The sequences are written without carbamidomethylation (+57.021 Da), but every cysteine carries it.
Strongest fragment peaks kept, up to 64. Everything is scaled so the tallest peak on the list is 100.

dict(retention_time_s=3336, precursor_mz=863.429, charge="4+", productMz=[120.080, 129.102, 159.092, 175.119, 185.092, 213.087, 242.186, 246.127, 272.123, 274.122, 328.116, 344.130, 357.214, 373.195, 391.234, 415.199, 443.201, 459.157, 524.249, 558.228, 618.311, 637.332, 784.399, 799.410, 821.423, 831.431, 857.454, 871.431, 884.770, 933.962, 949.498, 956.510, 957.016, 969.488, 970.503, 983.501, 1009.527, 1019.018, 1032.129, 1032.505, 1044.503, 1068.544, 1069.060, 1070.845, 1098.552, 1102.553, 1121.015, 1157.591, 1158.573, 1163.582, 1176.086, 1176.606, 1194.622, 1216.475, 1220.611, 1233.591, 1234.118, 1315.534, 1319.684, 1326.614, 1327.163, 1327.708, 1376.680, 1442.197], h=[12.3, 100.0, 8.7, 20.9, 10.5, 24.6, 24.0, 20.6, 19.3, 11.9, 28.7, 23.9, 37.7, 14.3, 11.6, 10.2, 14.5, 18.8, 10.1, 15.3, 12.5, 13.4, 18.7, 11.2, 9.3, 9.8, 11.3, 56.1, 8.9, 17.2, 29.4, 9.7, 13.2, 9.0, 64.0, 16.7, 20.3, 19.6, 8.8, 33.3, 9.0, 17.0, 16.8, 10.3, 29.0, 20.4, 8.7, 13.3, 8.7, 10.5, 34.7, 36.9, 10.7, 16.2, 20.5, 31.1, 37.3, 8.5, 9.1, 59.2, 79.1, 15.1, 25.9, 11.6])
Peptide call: LKDPDMVWDFWSLRPESLHQVSFLFSDR [99%]
Molecular formula: C160H232N40O44S
Calculated monoisotopic mass: 3449.6867 Da
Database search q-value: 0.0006
Neutral mass: 3449.687 Da
Termini: one end was not made by the enzyme
Labelled peaks: 120.08: imm F; 159.09: imm W; 175.12: y1; 242.19: b2; 328.12: DPD internal; 344.13: PDM internal; 357.21: b3; 459.16: DPDM internal; 524.25: y4; 618.31: y10++; 637.33: y5; 784.40: y6; 799.41: b7; 831.43: y14++; 871.43: y7; 884.77: y21+++; 957.02: y16-H2O++; 970.50: y8; 1009.53: y17++; 1098.55: y9; 1102.55: y18++; 1176.09: y19++

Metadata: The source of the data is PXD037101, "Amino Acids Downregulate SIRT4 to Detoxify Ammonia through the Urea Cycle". Sample from Mus musculus. Proteins were subjected to digestion with trypsin. Measured on Orbitrap Fusion Lumos (HCD).